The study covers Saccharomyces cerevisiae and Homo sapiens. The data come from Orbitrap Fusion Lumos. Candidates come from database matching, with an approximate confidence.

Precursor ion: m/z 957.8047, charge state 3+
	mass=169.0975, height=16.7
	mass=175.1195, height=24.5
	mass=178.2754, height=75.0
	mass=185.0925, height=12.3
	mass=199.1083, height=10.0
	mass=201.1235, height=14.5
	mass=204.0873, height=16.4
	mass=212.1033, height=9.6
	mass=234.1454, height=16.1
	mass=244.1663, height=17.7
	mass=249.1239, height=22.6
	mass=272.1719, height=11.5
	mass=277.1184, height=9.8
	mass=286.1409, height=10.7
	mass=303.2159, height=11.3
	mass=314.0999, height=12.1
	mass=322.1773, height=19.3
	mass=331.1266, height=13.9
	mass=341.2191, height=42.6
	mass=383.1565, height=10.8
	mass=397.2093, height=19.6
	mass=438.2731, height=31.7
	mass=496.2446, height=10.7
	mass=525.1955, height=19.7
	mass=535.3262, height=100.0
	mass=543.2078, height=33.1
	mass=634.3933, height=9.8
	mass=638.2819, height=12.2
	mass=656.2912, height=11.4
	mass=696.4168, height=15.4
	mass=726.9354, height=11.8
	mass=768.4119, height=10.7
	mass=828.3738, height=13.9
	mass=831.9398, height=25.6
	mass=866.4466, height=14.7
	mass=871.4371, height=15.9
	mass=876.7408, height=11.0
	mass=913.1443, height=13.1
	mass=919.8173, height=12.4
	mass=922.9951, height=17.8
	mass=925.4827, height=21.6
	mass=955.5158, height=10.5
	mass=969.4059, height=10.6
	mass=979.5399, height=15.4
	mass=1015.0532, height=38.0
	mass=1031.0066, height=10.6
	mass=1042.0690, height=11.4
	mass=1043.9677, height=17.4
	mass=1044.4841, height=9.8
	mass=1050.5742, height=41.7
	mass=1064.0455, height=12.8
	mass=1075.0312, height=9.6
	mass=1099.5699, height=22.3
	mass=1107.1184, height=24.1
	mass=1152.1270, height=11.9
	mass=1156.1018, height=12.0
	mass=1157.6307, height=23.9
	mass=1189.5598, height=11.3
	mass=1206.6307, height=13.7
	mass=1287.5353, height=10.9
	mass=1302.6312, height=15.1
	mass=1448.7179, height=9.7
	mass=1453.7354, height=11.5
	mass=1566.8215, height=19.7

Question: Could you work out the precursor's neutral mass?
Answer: The expression (m/z − 1.00728) × 3 evaluates to 2870.392 Da.

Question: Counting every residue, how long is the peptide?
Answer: Its length is 27 residues.

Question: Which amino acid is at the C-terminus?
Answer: It is lysine (K).

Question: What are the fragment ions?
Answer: y2 at 244.1663, y3 at 341.2191, y4 at 438.2731, y5 at 535.3262, y6 at 634.3933, y16^2 at 831.9398, y20^2 at 1064.0455, y21^2 at 1099.5699, y22^2 at 1156.1018, y23^2 at 1206.6307, y17-98^2 at 866.4466, y18-98^2 at 922.9951, y19-98^2 at 979.5399, y20-98^2 at 1015.0532, y21-98^2 at 1050.5742, y22-98^2 at 1107.1184, y23-98^2 at 1157.6307, b3-18 at 314.0999, b5-18 at 543.2078, b6-18 at 656.2912, internal SDQ at 331.1266

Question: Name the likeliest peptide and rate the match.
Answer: ESDQTLAALLS[+79.9663]PKESSGGEKEVPPPPK
Confidence: probable, 95%
Next best: n/a

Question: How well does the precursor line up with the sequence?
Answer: From the calculated m/z, 957.8056, an error of -1.0 ppm follows.

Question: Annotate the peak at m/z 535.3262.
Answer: m/z 535.3262 represents y5, namely the last 5 residues (PPPPK), charge 1+.